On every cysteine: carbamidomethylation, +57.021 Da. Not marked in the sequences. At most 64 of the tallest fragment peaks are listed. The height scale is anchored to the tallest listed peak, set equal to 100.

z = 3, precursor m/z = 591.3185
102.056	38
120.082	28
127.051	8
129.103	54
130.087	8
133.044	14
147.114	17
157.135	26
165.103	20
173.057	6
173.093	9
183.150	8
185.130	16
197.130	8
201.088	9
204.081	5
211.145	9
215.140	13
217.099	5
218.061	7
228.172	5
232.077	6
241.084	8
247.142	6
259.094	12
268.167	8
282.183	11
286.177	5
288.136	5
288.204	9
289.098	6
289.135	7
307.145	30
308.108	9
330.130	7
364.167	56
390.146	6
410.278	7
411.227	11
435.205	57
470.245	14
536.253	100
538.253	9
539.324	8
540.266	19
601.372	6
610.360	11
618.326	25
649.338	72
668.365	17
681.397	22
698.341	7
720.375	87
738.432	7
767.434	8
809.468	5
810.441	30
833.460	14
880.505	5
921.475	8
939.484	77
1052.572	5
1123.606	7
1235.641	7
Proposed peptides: {"GDVKPLAEQ[Deamidated]IAITAGCK": "confident, 99%"}
Elemental formula: C76H130N20O26S | Calculated mass: 1770.9186 Da | Precursor error: +8.5 ppm | Organism: Homo sapiens | Measured neutral mass: 1770.934 Da
Annotation: 147.114: y1; 307.145: y2; 364.167: y3; 435.205: y4; 536.253: y5; 649.338: y6; 720.375: y7; 833.460: y8; 173.057: b2; 610.360: b6; 681.397: b7; 810.441: b8; 939.484: b9; 470.245: b9++; 1052.572: b10; 1123.606: b11; 129.103: y1-H2O; 130.087: y1-NH3; 289.135: y2-H2O; 921.475: b9-H2O; 157.135: int. LA-CO; 173.093: int. TA; 183.150: int. PL-CO; 185.130: int. LA; 197.130: int. IT-H2O; 201.088: int. AE; 211.145: int. PL; 215.140: int. IT; 218.061: int. GC; 228.172: int. VK; 241.084: int. EQ[Deamidated]-H2O; 259.094: int. EQ[Deamidated]; 268.167: int. AIT-H2O; 282.183: int. PLA; 286.177: int. AIT; 289.098: int. AGC; 330.130: int. AEQ[Deamidated]; 390.146: int. TAGC; 410.278: int. KPLA; 411.227: int. PLAE; 540.266: int. PLAEQ[Deamidated]; 102.056: imm. E; 133.044: imm. C(cam)

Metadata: organism=Homo sapiens. Conditions of this sample: method: Q Exactive, LC-MS/MS. Digestion enzyme: trypsin. Spectra were acquired by HCD fragmentation.